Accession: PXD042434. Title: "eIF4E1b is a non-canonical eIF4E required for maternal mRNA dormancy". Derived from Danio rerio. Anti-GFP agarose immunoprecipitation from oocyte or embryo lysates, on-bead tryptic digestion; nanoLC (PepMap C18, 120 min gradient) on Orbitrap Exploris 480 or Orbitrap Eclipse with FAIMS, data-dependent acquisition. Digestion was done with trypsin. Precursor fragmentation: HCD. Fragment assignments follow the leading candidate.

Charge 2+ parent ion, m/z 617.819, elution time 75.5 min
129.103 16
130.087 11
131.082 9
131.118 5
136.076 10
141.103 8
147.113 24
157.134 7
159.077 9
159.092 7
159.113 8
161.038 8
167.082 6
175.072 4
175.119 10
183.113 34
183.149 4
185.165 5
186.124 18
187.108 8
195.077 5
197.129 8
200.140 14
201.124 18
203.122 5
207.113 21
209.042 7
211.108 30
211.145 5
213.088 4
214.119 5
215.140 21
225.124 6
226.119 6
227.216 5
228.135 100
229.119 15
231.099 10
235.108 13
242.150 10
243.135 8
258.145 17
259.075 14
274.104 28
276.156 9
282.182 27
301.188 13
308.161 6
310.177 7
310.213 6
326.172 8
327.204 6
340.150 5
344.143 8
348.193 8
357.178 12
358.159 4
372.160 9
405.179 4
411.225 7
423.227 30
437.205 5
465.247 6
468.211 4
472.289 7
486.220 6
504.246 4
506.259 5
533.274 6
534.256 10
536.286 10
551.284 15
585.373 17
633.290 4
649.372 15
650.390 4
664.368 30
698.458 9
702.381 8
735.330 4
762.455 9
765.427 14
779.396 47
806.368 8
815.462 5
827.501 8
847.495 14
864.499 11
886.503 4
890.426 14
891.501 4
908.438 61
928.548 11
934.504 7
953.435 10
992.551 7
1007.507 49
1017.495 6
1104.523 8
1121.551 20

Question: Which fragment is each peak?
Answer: 228.14 (b2), 908.44 (y7), 1007.51 (y8), 779.40 (y6), 211.11 (b2-NH3), 664.37 (y5), 423.23 (y3), 147.11 (y1), 1121.55 (y9), 201.12 (VE-CO internal), 186.12 (NV-CO internal), 258.15 (y2-H2O), 129.10 (y1-H2O), 551.28 (y4), 229.12 (VE internal), 200.14 (a2), 890.43 (y7-H2O), 357.18 (DLQ internal), 130.09 (y1-NH3), 534.26 (y4-NH3), 242.15 (LQ internal), 276.16 (y2), 1104.52 (y9-NH3), 310.18 (b3-NH3), 533.27 (y4-H2O), 327.20 (b3), 486.22 (EDLQ internal), 214.12 (NV internal), 340.15 (EDL-H2O internal), 358.16 (EDL internal), 405.18 (QFE internal), 504.25 (DLQF internal)

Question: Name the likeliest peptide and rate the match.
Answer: LNVEDLQFEK
Reliability: 99%

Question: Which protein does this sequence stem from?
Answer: Dehydrogenase/reductase SDR family member 12 (dhrs12, Q0D284), residues 183 to 192.